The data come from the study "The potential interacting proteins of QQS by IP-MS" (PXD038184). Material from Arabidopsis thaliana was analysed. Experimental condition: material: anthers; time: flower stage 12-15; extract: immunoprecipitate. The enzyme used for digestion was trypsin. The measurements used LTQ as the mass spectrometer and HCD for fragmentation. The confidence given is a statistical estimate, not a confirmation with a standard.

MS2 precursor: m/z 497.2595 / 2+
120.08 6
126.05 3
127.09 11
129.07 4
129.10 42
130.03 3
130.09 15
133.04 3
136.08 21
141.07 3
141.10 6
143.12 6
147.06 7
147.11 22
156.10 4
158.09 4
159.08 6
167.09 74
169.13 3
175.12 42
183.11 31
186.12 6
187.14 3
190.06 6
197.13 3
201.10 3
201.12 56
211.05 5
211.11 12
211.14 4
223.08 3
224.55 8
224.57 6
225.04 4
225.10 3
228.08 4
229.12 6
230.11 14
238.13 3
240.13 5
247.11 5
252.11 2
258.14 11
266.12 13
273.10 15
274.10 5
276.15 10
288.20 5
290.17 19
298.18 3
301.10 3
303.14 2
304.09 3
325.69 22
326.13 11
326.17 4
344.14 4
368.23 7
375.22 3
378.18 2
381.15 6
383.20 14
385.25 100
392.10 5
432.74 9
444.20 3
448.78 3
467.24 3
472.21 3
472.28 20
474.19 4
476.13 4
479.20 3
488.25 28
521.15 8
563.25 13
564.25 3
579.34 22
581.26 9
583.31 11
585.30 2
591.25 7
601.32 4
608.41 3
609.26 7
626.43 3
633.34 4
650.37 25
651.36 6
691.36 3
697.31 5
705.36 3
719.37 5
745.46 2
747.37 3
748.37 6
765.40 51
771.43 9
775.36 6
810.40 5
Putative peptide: EVDAH(cam)PIR - favoured, 70%; alternatively EVDAH(cam)PLR - outside chance, 20%
Matched peaks, taking the likeliest candidate: y1 (175.12), y2 (288.20), y3 (385.25), y4 (579.34), y4²⁺ (290.17), y5 (650.37), y5²⁺ (325.69), y6 (765.40), y6²⁺ (383.20), y7²⁺ (432.74), b2 (229.12), b3 (344.14), b5 (609.26), y1-NH3 (158.09), y3-NH3 (368.23), y5-NH3 (633.34), y6-NH3 (748.37), b2-H2O (211.11), b3-H2O (326.13), b5-H2O (591.25), a2 (201.12), a5 (581.26), p-H2O²⁺ (488.25), internal PI (211.14), internal AH(cam)-CO (238.13), internal AH(cam) (266.12), internal DAH(cam) (381.15)